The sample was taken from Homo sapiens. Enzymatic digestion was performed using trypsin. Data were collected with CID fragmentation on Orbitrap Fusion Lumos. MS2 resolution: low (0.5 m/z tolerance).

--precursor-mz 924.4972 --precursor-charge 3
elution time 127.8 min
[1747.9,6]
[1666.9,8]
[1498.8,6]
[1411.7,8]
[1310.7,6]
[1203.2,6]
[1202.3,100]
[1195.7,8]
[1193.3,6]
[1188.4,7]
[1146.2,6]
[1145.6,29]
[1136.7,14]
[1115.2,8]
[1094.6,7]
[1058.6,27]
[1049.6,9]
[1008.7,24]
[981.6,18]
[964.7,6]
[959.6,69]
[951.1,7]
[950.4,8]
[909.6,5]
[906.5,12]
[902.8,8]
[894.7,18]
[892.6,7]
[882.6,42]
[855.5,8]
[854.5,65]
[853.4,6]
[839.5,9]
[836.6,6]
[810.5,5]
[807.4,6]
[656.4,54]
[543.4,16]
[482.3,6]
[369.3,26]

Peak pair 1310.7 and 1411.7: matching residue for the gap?
They sit 101.0 apart, and that matches threonine (T) (residue mass 101.0).

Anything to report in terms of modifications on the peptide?
Yes, modified as follows: a TMT 6/10/11-plex tag on the N-terminus.

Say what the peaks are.
369.3 [y3 +PPR] | 482.3 [y4 +L] | 807.4 [y7 +STH] | 894.7 [y8 +S] | 981.6 [y9 +S] | 1094.6 [y10 +L] | 1195.7 [y11 +T] | 1310.7 [y12 +D] | 1411.7 [y13 +T] | 1498.8 [y14 +S] | 1666.9 [y16 +PA] | 882.6 [y17(2+) +P] | 959.6 [y19(2+) +PG] | 1058.6 [y21(2+) +PT] | 1115.2 [y22(2+) +L] | 543.4 [b3 +(tmt)-EAL] | 854.5 [b6 +LPT] | 1008.7 [b8 +PG] | 839.5 [b15(2+)] | 1145.6 [b21(2+)] | 1202.3 [b22(2+) +L] | 1049.6 [y21-18(2+)] | 836.6 [b6-18] | 1136.7 [b21-18(2+)] | 1193.3 [b22-18(2+)] | 855.5 [b6 13C]

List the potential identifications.
  (tmt)-EALLPTPGPPASTDTLSSSTHLPPR | 99%